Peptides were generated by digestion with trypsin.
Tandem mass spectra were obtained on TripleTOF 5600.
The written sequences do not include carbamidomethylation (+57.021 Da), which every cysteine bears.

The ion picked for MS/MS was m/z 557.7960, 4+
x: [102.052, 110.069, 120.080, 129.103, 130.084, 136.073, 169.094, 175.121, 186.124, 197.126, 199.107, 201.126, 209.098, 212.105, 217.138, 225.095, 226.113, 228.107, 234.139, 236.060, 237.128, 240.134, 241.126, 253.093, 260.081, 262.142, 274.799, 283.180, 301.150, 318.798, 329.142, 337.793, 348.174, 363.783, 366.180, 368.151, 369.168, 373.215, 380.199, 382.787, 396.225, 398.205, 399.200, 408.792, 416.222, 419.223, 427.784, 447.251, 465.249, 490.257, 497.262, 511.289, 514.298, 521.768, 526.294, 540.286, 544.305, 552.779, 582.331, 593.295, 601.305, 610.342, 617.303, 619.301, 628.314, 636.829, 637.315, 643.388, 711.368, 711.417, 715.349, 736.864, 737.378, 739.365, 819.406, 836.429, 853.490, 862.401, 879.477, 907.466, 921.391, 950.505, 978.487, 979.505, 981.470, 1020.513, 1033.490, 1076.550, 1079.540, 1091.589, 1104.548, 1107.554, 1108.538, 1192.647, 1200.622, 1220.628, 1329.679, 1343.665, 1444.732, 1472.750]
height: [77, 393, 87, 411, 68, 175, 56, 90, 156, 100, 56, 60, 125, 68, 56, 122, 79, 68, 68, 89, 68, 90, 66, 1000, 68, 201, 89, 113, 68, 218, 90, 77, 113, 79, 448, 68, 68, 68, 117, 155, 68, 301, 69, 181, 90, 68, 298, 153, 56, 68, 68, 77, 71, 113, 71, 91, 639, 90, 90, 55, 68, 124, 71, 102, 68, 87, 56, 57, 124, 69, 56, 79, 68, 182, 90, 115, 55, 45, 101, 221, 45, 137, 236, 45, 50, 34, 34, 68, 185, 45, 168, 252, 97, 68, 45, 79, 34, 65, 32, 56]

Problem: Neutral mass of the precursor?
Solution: (m/z − 1.00728) × 4 = 2227.155 Da.

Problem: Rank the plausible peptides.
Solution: DHIPVREQEPAAEIVPGKDK (confident)

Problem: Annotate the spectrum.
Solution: 110.069 = imm. H | 129.103 = y1-H2O | 130.084 = y1-NH3 | 225.095 = a2 | 240.134 = b6^3+ | 253.093 = b2 | 262.142 = y2 | 283.180 = internal PGK | 301.150 = internal GKD | 348.174 = b3-H2O | 366.180 = b3 | 373.215 = y3-NH3 | 398.205 = internal PGKD | 447.251 = y4 | 514.298 = y10^2+ | 526.294 = y5-H2O | 544.305 = y5 | 552.779 = b9^2+ | 601.305 = b10^2+ | 628.314 = b11-NH3^2+ | 636.829 = b11^2+ | 643.388 = y6 | 736.864 = b13^2+ | 1076.550 = a9 | 1104.548 = b9 | 1343.665 = b12

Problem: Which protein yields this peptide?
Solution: Uncharacterized protein (U3KPB9), residues 312 to 331.

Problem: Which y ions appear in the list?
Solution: y2, y4, y5, y6 and y10.

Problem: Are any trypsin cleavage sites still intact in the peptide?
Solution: Missed cleavages: 2; C-terminal to R6 and K18.

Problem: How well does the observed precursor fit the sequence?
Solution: Theoretical m/z 557.7972; mass error -2.2 ppm.